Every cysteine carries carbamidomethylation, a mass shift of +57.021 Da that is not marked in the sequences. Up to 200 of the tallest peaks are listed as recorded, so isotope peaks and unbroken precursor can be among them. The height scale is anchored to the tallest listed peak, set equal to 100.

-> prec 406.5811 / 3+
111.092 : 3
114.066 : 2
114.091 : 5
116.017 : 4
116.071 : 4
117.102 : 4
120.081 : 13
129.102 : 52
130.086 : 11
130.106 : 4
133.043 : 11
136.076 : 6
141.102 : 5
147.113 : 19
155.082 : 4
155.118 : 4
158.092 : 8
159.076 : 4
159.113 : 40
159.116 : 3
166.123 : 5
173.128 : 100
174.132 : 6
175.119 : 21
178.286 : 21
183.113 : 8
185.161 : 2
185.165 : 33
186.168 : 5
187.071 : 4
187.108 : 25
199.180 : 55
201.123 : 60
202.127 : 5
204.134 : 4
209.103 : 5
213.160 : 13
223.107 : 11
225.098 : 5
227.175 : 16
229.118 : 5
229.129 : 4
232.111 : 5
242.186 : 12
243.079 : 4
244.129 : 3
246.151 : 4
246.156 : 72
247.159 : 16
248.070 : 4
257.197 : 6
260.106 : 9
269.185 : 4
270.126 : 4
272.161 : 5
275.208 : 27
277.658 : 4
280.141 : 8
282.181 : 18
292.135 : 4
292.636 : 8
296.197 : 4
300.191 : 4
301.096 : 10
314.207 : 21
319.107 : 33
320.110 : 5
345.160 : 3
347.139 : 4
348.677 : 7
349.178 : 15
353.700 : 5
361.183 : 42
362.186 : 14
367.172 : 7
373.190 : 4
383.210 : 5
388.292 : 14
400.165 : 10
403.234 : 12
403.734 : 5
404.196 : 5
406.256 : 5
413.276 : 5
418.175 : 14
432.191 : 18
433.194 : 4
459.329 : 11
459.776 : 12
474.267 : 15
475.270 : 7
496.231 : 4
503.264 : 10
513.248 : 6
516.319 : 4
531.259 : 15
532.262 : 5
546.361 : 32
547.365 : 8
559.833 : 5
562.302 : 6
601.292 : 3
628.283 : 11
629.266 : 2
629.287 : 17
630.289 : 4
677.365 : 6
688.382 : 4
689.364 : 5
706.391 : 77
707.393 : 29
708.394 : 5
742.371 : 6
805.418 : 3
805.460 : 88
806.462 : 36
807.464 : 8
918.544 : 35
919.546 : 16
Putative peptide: VSLIVCSALKK (confidence 99%)
Mods: only the fixed ones
Chemical formula: C54H100N14O15S
Calculated monoisotopic mass: 1216.7213 Da
Error: +0.1 ppm
Backbone bonds with an ion: 10 of 10
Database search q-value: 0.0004
Protein's organism: Escherichia coli
Order taken from the database: none
Labelled peaks:
- 805.460: y7
- 706.391: y6
- 129.102: y1-H2O
- 159.113: a2
- 806.462: y7 isotope
- 918.544: y8
- 319.107: internal CSA
- 546.361: y5
- 707.393: y6 isotope
- 275.208: y2
- 187.108: b2
- 314.207: internal SLI
- 147.113: y1
- 282.181: b3-H2O
- 432.191: internal CSAL
- 919.546: y8 isotope
- 418.175: internal VCSA
- 388.292: y3
- 403.234: y7++
- 459.776: y8++
- 133.043: immonium C(cam)
- 459.329: y4
- 130.086: y1-NH3
- 301.096: internal CSA-H2O
- 547.365: y5 isotope
- 807.464: y7 2nd isotope
- 257.197: y2-H2O
- 403.734: y7++ isotope
- 708.394: y6 2nd isotope
- 413.276: b4
- 320.110: internal CSA isotope
- 689.364: y6-NH3
- 559.833: y10++
- 272.161: internal SAL
- 353.700: y6++
- 296.197: internal SLI-H2O
- 373.190: internal IVC
- 347.139: internal VCS
- 130.106: y1-H2O isotope
- 688.382: y6-H2O
- 433.194: internal CSAL isotope
- 516.319: y9++
- 300.191: b3
Likely also present: AAHSFNLLDAR (3+, m/z 405.55): y1 175.119, y2 246.156, b3 280.141, y3 361.183, b4 367.172, y4 474.267, b6 628.283

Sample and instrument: In terms of species, the sample is from Escherichia coli. Recorded for this sample: run type: fraction series; strain: K12; material: affinity pull-down eluate from cell lysate; genotype: SPA-tagged nusG; treatment: anti-FLAG pull-down, bait NusG; extract: sulfo-SDA crosslinked tryptic peptides, peptide size exclusion fraction; fraction: SEC fraction 10. The peptides come from proteins digested with trypsin. Spectrometer: Orbitrap Fusion Lumos.